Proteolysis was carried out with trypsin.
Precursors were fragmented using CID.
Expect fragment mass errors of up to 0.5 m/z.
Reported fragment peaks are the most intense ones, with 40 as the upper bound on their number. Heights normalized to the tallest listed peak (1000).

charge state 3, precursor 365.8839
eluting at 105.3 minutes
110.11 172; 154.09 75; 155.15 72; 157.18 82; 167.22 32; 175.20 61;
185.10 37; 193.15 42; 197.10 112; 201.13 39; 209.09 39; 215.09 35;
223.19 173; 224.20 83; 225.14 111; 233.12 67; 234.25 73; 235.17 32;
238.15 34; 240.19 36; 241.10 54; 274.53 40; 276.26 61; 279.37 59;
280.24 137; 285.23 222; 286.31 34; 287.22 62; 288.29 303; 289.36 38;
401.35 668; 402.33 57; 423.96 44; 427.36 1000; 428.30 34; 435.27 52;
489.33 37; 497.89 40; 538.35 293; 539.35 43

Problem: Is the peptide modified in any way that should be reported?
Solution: The answer is no.

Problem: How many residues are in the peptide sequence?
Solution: Length: 9 residues.

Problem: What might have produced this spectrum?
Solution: ELMALHLLR, fairly confident, 95%

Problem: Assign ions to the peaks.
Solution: 427.36 is y7^2+, 401.35 is y3, 288.29 is y2, 538.35 is y4, 285.23 is y7^3+, 223.19 is b4^2+, 110.11 is imm(H), 225.14 is b2-H2O, 157.18 is y1-H2O, 175.20 is y1, 402.33 is y3 isotope, 539.35 is y4 isotope

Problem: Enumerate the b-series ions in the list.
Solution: b4.

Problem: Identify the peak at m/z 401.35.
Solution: At m/z 401.35: y3, corresponding to the last 3 residues (LLR), charge 1+.

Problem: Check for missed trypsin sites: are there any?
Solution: No missed sites.